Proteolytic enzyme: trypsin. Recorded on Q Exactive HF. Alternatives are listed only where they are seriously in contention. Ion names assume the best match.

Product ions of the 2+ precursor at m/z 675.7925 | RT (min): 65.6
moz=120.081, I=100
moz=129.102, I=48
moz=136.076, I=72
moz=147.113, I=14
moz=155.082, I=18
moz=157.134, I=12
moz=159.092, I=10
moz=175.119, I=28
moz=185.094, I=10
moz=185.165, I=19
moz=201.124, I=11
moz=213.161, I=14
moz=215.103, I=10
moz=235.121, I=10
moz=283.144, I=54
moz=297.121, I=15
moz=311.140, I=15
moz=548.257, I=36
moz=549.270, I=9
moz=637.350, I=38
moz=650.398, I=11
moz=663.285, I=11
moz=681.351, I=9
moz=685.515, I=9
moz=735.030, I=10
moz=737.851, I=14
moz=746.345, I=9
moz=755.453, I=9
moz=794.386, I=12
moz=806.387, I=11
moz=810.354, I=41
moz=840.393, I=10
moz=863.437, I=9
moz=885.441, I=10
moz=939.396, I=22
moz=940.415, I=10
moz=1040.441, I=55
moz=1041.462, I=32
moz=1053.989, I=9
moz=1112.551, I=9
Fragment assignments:
120.08,immonium F
136.08,immonium Y
175.12,y1+
283.14,a2+
311.14,b2+
548.26,y5+
663.29,y6+
810.35,y7+
939.40,y8+
1040.44,y9+
Hits:
1) FYTEFDMGNAR, probability 0.99
Explained intensity: 51%
Backbone bonds with an ion: 6 of 10
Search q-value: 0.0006
Measured neutral mass: 1349.570 Da
Residues the ladder does not order: F1-Y2, M7-A10